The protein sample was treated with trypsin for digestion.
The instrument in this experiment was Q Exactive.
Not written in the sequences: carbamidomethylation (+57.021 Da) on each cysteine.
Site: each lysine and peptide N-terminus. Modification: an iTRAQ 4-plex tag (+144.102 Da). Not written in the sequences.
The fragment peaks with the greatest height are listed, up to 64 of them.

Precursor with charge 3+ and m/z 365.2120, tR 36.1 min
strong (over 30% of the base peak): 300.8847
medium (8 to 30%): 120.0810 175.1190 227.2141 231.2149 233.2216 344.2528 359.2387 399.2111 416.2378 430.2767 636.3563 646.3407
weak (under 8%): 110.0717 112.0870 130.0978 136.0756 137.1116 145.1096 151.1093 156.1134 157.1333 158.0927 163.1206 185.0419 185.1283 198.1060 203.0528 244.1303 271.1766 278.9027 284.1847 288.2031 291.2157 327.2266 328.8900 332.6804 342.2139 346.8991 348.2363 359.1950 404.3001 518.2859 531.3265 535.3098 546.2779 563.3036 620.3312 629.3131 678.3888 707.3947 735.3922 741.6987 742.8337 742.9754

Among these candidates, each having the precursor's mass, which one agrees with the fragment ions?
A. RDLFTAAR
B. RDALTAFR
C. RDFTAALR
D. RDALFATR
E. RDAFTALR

C (RDFTAALR). b and y ion matches: 4 for A, 4 for B, 11 for C, 4 for D and 7 for E.

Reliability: 0.99
Marked peaks:
- 416.2378: b2
- 430.2767: y4
- 175.1190: y1
- 399.2111: b2-NH3
- 120.0810: imm F
- 359.2387: y3
- 646.3407: b4-H2O
- 735.3922: b5
- 158.0927: y1-NH3
- 288.2031: y2
- 563.3036: b3
- 271.1766: y2-NH3
- 151.1093: b1++
- 531.3265: y5
- 546.2779: b3-NH3
- 707.3947: a5
- 332.6804: b4++
- 145.1096: intact tag
- 342.2139: y3-NH3
- 535.3098: a3
- 112.0870: imm R-NH3
- 678.3888: y6
- 244.1303: internal TAA
- 359.1950: b5-H2O++